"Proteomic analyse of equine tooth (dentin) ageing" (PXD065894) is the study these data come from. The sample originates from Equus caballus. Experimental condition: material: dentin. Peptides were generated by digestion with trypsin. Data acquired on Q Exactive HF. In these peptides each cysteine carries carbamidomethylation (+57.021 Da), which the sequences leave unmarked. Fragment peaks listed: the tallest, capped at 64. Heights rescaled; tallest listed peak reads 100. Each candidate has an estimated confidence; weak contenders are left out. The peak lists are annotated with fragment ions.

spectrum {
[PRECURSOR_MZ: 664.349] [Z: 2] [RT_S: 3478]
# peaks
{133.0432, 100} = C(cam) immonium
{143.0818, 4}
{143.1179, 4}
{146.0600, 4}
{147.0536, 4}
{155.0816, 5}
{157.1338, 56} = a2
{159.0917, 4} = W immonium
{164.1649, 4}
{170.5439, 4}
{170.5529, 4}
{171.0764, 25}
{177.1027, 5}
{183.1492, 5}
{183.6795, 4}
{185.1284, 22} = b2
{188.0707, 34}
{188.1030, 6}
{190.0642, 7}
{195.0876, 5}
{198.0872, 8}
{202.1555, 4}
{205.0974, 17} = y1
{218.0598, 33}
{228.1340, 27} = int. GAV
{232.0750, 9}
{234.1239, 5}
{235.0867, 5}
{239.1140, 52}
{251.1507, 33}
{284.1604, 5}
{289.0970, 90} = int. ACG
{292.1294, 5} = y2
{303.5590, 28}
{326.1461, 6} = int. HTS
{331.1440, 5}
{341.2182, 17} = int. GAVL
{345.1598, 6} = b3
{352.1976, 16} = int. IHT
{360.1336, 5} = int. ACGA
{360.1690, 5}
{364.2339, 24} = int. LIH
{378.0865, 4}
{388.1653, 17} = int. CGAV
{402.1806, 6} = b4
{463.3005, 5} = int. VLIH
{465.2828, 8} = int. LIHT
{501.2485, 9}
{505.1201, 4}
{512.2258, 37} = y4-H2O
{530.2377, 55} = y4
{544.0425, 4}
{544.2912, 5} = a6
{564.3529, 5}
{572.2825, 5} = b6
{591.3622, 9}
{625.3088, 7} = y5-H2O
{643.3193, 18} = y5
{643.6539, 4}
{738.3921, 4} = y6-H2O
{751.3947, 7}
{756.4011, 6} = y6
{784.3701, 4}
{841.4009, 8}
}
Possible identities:
1. LACGAVLIHTSW [99%]
Intensity explained: 60%
Cleavages seen: 8 of 11
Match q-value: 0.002
From protein: Vitamin K-dependent protein C (PROC, A0A5F5PZL5)
Neutral mass: 1326.683 Da
Cleavage: one end was not made by the enzyme
Residues whose order the peaks leave open: L1-A2, A5-V6, H9-T10